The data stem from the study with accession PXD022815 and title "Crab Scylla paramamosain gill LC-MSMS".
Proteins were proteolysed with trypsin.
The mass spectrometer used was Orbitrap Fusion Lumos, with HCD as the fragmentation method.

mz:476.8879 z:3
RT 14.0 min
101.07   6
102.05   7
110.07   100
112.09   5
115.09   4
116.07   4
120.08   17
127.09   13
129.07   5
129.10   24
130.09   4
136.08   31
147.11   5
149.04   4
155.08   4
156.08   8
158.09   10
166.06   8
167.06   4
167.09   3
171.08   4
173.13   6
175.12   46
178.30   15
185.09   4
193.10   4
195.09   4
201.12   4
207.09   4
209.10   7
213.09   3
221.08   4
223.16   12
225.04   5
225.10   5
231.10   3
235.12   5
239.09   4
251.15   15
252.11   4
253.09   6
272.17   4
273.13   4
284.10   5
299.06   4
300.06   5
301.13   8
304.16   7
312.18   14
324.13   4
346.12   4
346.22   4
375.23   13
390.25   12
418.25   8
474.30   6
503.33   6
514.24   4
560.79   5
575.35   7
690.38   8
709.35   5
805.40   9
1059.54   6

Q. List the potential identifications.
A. YHADHDDTVSIR
Reliability: 99%
Not ruled out: -

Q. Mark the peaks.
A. Imm-H at 110.07, y_1 at 175.12, Imm-Y at 136.08, y_3 at 375.23, y_1-NH3 at 158.09, y_7 at 805.40, y_6 at 690.38, b_2 at 301.13, y_5 at 575.35, int. HA at 209.10, y_4 at 474.30, int. DH at 253.09, int. TV-CO at 173.13, Imm-R-NH3 at 112.09, int. DH-CO at 225.10, int. HAD at 324.13, a_2 at 273.13, int. TV at 201.12